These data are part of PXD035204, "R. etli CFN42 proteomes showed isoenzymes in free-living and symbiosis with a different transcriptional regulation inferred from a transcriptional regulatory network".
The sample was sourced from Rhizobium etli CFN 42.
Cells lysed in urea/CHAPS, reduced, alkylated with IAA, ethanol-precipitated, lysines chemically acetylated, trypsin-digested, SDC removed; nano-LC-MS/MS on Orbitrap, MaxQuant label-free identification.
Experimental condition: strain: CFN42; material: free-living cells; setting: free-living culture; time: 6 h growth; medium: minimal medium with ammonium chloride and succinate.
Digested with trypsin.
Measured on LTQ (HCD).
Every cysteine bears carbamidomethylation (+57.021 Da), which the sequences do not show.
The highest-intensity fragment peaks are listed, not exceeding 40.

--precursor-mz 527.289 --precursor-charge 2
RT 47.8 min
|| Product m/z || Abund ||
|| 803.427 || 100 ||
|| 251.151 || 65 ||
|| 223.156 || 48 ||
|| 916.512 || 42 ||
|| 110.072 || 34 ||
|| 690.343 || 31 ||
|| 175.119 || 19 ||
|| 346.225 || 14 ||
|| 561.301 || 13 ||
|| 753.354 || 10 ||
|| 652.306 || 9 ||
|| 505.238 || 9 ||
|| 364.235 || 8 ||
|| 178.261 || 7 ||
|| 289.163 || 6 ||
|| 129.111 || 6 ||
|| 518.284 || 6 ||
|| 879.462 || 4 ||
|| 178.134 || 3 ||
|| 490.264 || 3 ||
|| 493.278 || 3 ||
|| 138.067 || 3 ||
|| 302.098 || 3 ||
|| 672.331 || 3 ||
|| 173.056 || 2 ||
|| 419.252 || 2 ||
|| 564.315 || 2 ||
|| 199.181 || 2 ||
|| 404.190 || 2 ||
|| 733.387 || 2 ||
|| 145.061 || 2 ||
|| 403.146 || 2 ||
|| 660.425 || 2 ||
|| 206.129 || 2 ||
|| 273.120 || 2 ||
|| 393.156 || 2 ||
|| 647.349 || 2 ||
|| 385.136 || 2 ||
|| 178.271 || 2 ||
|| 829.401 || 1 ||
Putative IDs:
  HLIEATVDR (99%)
Modified residues: none | Formula: C45H76N14O15 | Calculated mass: 1052.5615 Da | Matched intensity: 83% | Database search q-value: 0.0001 | Order taken from the database: T6-D8
Fragment ions:
803.43 → y7
251.15 → b2
223.16 → a2
916.51 → y8
110.07 → H immonium
690.34 → y6
175.12 → y1
346.23 → b3-18
561.30 → y5
364.24 → b3
518.28 → p-18^2
879.46 → b8
490.26 → y4
493.28 → b4
672.33 → y6-18
564.32 → b5
273.12 → y2-17
647.35 → b6-18